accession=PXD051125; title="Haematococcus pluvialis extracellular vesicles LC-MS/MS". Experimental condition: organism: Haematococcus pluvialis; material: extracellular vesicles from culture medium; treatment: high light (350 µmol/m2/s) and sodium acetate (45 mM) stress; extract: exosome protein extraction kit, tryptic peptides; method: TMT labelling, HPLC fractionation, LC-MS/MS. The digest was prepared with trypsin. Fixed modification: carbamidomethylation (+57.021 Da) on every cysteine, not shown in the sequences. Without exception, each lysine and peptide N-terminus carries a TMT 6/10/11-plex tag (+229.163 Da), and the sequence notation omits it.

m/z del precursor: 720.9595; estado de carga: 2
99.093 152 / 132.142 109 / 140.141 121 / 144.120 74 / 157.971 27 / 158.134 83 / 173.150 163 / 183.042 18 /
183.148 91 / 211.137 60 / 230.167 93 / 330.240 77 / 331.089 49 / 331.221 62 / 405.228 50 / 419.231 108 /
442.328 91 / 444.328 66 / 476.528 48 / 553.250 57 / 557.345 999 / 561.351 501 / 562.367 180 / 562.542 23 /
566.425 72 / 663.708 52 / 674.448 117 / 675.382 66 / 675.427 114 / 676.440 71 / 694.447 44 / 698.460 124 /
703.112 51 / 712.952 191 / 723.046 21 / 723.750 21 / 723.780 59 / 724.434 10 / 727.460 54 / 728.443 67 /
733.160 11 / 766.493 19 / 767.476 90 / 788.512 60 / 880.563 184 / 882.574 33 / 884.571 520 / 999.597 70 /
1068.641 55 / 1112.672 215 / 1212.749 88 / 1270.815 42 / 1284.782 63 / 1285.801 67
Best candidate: VLDPLLGQK
Assignment confidence: 98%
Modified residues: only the fixed ones | Chemical formula: C61[13C]8H119N13[15N]2O17 | Cleavages seen: 5 of 8 | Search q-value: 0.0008 | Protein: adenylate kinase (HaLaN_17812, A0A699ZP07)
Fragment ions:
99.093 152 n/a / 132.142 109 n/a / 140.141 121 n/a / 144.120 74 n/a / 157.971 27 n/a / 158.134 83 n/a / 173.150 163 n/a / 183.042 18 n/a /
183.148 91 n/a / 211.137 60 n/a / 230.167 93 whole tag / 330.240 77 n/a / 331.089 49 n/a / 331.221 62 n/a / 405.228 50 n/a / 419.231 108 n/a /
442.328 91 n/a / 444.328 66 n/a / 476.528 48 n/a / 553.250 57 n/a / 557.345 999 b3 / 561.351 501 y3 / 562.367 180 n/a / 562.542 23 n/a /
566.425 72 n/a / 663.708 52 n/a / 674.448 117 n/a / 675.382 66 n/a / 675.427 114 n/a / 676.440 71 n/a / 694.447 44 n/a / 698.460 124 n/a /
703.112 51 n/a / 712.952 191 n/a / 723.046 21 n/a / 723.750 21 n/a / 723.780 59 n/a / 724.434 10 n/a / 727.460 54 n/a / 728.443 67 n/a /
733.160 11 n/a / 766.493 19 n/a / 767.476 90 b5 / 788.512 60 n/a / 880.563 184 b6 / 882.574 33 n/a / 884.571 520 y6 / 999.597 70 y7 /
1068.641 55 n/a / 1112.672 215 y8 / 1212.749 88 n/a / 1270.815 42 n/a / 1284.782 63 n/a / 1285.801 67 n/a